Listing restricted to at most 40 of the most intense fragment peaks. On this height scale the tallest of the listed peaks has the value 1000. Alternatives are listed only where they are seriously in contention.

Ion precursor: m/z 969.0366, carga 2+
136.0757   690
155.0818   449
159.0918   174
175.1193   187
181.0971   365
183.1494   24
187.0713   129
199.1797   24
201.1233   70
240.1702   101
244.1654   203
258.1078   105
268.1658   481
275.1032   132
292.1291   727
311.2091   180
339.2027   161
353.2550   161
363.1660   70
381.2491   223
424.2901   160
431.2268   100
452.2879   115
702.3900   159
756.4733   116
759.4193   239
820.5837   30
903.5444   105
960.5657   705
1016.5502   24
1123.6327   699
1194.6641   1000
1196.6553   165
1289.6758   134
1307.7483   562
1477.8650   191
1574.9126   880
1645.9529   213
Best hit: YQAPGLLAYGFLQNILR
Probability correct: 0.99
Next best: none
Modifications: none; Formula: C92H141N23O23; Calculated monoisotopic mass: 1936.0571 Da; Share of listed intensity explained: 75%; Bond coverage: 10 of 16; Measured neutral mass: 1936.059 Da
Marked peaks:
136.0757   690 = imm. Y
155.0818   449 = int PG
159.0918   174 = ?
175.1193   187 = y1
181.0971   365 = ?
183.1494   24 = ?
187.0713   129 = ?
199.1797   24 = ?
201.1233   70 = ?
240.1702   101 = ?
244.1654   203 = ?
258.1078   105 = ?
268.1658   481 = int PGL
275.1032   132 = b2-17
292.1291   727 = b2
311.2091   180 = ?
339.2027   161 = int APGL
353.2550   161 = ?
363.1660   70 = b3
381.2491   223 = int PGLL
424.2901   160 = ?
431.2268   100 = ?
452.2879   115 = int PGLLA
702.3900   159 = ?
756.4733   116 = y6
759.4193   239 = ?
820.5837   30 = ?
903.5444   105 = y7
960.5657   705 = y8
1016.5502   24 = ?
1123.6327   699 = y9
1194.6641   1000 = y10
1196.6553   165 = ?
1289.6758   134 = ?
1307.7483   562 = y11
1477.8650   191 = y13
1574.9126   880 = y14
1645.9529   213 = y15

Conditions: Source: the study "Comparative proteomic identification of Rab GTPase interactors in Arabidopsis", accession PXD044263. The specimen is from Arabidopsis thaliana. Recorded for this sample: strain: Col-0; material: roots; treatment: naphthyl acetic acid; dose: 5 µM; time: 3 days after treatment (17 days growth); medium: 0.3x Murashige and Skoog, 1% sucrose, liquid; extract: anti-GFP co-immunoprecipitation of crosslinked microsomes. Peptides were produced with trypsin as the protease. Spectrometer: Q Exactive.